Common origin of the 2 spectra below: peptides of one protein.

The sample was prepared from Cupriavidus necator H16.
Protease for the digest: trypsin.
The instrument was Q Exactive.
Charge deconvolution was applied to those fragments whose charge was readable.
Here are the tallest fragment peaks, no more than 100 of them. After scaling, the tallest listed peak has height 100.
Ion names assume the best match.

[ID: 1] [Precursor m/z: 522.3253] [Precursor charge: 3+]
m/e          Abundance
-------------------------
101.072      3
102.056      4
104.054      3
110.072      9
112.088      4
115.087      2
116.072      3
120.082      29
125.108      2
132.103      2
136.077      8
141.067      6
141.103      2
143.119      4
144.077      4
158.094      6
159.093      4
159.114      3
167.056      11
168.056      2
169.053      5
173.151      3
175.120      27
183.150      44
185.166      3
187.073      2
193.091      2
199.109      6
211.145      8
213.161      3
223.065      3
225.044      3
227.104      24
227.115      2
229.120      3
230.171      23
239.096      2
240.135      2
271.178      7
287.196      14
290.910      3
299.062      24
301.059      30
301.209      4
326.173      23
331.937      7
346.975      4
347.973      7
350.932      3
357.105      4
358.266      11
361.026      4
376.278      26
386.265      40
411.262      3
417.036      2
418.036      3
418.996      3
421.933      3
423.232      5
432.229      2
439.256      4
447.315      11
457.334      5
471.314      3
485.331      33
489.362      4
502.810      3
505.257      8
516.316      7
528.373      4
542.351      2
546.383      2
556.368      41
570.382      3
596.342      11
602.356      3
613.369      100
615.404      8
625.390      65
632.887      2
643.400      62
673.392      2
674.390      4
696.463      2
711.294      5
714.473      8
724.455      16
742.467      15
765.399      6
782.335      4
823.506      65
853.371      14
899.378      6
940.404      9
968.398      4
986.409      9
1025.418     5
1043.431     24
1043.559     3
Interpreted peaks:
ion	m/z
y1 +R	175.120
y4 +EVI	516.316
y5 +P	613.369
y7 +PI	823.506
b1 +(tmt)-G	287.196
b2 +V	386.265
b3 +V	485.331
b4 +A	556.368
b5 +S	643.400
b6 +V	742.467
y1-17	158.094
y2-17	271.178
y5-17	596.342
b5-18	625.390
b6-18	724.455
a2	358.266
a3	457.334
a4	528.373
a5	615.404
a6	714.473
internal-PI-28	183.150
internal-VI-28	185.166
internal-PE-28	199.109
internal-PI	211.145
internal-VI	213.161
internal-PE	227.104
internal-EV	229.120
internal-PEV	326.173
internal-IPEV	439.256
imm E	102.056
imm R-17	112.088
cleaved tag	230.171
Best match: (tmt)-GVVASVPIPEVIR
Confidence: 99%
Not ruled out: none in contention

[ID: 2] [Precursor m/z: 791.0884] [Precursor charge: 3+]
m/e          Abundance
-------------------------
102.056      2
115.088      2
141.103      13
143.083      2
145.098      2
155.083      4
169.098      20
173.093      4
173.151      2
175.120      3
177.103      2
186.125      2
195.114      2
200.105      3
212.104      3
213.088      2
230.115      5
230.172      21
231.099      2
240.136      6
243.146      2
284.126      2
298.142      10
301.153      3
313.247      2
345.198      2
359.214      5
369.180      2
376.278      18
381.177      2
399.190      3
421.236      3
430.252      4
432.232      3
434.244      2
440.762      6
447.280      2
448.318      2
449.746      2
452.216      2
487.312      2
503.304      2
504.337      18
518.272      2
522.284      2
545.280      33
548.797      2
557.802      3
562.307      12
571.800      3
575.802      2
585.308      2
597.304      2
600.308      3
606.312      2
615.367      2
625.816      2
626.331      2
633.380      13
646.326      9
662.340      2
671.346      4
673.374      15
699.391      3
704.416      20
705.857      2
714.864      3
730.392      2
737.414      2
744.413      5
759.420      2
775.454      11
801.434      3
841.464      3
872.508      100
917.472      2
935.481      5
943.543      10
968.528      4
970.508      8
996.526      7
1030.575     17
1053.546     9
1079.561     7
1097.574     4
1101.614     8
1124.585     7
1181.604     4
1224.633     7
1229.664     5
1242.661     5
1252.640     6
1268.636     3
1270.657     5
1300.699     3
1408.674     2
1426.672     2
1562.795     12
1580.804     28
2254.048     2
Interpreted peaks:
ion	m/z
y1 +K(tmt)	376.278
y2 +Q	504.337
y3 +E	633.380
y4 +A	704.416
y5 +A	775.454
y6 +P	872.508
y7 +A	943.543
y8 +S	1030.575
y9 +A	1101.614
y11 +GA	1229.664
y12 +A	1300.699
b4	673.374
b6 +PA	841.464
b6^2	421.236
b7 +E	970.508
b9^2 +TA	571.800
b10^2 +G	600.308
b11 +A	1270.657
b12^2 +A	671.346
b13^2 +S	714.864
y2-17	487.312
y3-18	615.367
b8-18	1053.546
b9-18	1124.585
b10-18	1181.604
b11-18	1252.640
b12-18^2	662.340
b13-18^2	705.857
a1	102.056
a2	173.093
a11	1242.661
internal-AA-28	115.088
internal-PA-28	141.103
internal-AA	143.083
internal-PA	169.098
internal-AGA	200.105
internal-TAG-18	212.104
internal-ET-18	213.088
internal-TAG	230.115
internal-ET	231.099
internal-APA	240.136
internal-PAE	298.142
internal-TAGA	301.153
internal-PAAE	369.180
internal-PAET	399.190
cleaved tag	230.172
Best match: EADK(tmt)PAETAGAASAPAAEQK(tmt)
Confidence: 99%
Not ruled out: none in contention

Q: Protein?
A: ABC-type transporter, periplasmic component (H16_A0935, Q0KD40).

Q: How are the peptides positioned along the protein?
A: EADKPAETAGAASAPAAEQK (27-46), GVVASVPIPEVIR (177-189).

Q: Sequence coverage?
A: The peptides cover 33 of the 381 residues, i.e. 9%.